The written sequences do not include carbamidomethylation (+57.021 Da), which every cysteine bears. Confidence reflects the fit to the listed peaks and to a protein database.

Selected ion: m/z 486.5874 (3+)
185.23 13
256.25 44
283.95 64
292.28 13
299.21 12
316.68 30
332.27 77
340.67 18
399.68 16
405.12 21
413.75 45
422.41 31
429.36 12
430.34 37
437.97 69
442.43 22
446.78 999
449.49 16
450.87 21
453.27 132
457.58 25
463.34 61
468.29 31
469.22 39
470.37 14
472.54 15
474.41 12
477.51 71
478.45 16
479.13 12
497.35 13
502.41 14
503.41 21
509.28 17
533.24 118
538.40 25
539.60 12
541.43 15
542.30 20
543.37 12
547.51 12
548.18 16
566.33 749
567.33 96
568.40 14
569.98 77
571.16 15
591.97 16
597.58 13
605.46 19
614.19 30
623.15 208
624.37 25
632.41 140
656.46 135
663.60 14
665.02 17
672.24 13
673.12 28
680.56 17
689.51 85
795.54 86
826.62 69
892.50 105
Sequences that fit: {"HMALLPYVKEEQ": "confident"}
PTMs: none; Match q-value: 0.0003; Source protein: Small ribosomal subunit protein bS18 (rpsR, A6QE49); Location: 69-80; Species: Staphylococcus aureus; Precursor neutral mass: 1456.740 Da; Order taken from the database: H1-L4
Fragment annotation:
185.23 13 ?
256.25 44 ?
283.95 64 ?
292.28 13 ?
299.21 12 ?
316.68 30 y5(2+)
332.27 77 b6(2+)
340.67 18 ?
399.68 16 ?
405.12 21 y3
413.75 45 b7(2+)
422.41 31 ?
429.36 12 ?
430.34 37 ?
437.97 69 ?
442.43 22 ?
446.78 999 y7(2+)
449.49 16 ?
450.87 21 ?
453.27 132 b4
457.58 25 ?
463.34 61 b8(2+)
468.29 31 ?
469.22 39 ?
470.37 14 ?
472.54 15 ?
474.41 12 ?
477.51 71 ?
478.45 16 ?
479.13 12 ?
497.35 13 ?
502.41 14 ?
503.41 21 y8(2+)
509.28 17 ?
533.24 118 y4
538.40 25 a5
539.60 12 ?
541.43 15 ?
542.30 20 ?
543.37 12 ?
547.51 12 ?
548.18 16 ?
566.33 749 b5
567.33 96 b5 iso1
568.40 14 ?
569.98 77 ?
571.16 15 ?
591.97 16 ?
597.58 13 ?
605.46 19 ?
614.19 30 ?
623.15 208 ?
624.37 25 ?
632.41 140 y5
656.46 135 b11(2+)
663.60 14 ?
665.02 17 ?
672.24 13 ?
673.12 28 ?
680.56 17 ?
689.51 85 ?
795.54 86 y6
826.62 69 b7
892.50 105 y7

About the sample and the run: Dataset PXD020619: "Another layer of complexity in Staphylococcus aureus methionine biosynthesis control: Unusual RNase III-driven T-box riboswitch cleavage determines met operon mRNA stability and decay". Organism of origin: Staphylococcus aureus subsp. aureus str. Newman. Digestion was done with trypsin. MS2 fragmentation method: CID. Fragments were measured at unit resolution, so match them within 0.5 m/z.